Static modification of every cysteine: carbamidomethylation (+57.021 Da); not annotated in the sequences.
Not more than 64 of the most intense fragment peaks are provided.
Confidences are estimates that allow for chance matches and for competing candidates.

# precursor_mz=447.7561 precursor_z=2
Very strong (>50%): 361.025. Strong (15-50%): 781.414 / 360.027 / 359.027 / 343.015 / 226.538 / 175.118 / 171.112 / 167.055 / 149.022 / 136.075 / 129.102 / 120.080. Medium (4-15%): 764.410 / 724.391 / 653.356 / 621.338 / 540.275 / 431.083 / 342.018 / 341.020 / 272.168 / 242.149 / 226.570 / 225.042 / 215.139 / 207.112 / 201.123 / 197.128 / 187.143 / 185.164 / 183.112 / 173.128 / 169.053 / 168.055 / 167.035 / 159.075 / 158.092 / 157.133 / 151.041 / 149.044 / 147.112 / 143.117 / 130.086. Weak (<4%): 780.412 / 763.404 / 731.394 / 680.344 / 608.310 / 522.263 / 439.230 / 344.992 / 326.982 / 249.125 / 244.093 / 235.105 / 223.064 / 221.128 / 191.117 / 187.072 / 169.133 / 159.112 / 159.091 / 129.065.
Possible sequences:
- LGALTYTR 99%
Mods: none | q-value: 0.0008 | Observed mass: 893.498 Da
Fragment matches: y1 (175.118) | y3 (439.230) | y4 (540.275) | y5 (653.356) | y6 (724.391) | y7 (781.414) | b2 (171.112) | b3 (242.149) | y1-NH3 (158.092) | y4-H2O (522.263) | y7-H2O (763.404) | a2 (143.117) | imm(Y) (136.075)

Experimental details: Digestion was done with trypsin. Instrument = Orbitrap Exploris 480.